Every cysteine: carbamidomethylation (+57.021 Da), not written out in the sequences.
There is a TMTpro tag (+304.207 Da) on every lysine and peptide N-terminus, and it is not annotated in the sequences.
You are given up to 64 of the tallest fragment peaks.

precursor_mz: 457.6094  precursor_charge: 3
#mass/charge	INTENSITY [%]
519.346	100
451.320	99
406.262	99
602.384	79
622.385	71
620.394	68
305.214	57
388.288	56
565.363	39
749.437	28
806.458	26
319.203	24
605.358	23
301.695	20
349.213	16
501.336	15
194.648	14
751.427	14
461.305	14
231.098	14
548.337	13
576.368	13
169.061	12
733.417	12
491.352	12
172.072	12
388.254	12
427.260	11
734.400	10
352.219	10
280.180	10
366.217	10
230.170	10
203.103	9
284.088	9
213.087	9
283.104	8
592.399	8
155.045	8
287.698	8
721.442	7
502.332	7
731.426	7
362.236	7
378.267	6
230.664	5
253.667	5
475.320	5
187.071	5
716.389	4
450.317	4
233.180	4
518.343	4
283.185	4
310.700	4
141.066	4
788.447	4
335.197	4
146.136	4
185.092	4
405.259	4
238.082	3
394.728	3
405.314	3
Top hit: TLTEGNK - very high
PTMs: only the fixed ones
Monoisotopic mass: 1369.8062 Da
Mass error: +0.1 ppm
Matched intensity: 72%
Bonds covered: 6 of 6
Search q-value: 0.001
Protein: Enoyl-CoA hydratase, mitochondrial (Echs1, Q8BH95)
Species: Mus musculus
Peptide ends: one end was not made by the enzyme
Fragment assignments: 519.346 = b2 | 451.320 = y1 | 406.262 = b1 | 602.384 = b3-H2O | 622.385 = y3 | 620.394 = b3 | 305.214 = cleaved tag | 565.363 = y2 | 749.437 = b4 | 806.458 = b5 | 605.358 = y3-NH3 | 501.336 = b2-H2O | 751.427 = y4 | 231.098 = int. TE | 548.337 = y2-NH3 | 169.061 = int. EG-H2O | 733.417 = y4-H2O | 491.352 = a2 | 172.072 = int. GN | 734.400 = y4-NH3 | 203.103 = int. TE-CO | 213.087 = int. TE-H2O | 592.399 = a3 | 721.442 = a4 | 731.426 = b4-H2O | 378.267 = a1 | 187.071 = int. EG | 283.185 = y2²⁺ | 788.447 = b5-H2O

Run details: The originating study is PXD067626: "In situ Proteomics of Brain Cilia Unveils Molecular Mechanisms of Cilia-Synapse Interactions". Sample organism: Mus musculus. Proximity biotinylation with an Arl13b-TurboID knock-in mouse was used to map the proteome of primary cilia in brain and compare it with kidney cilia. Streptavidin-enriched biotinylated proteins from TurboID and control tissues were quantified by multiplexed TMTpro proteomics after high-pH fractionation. Experimental condition: extract: streptavidin-enriched biotinylated proteins; fraction: fraction 5. Enzymatic digestion was performed using trypsin. Fragmentation technique: HCD.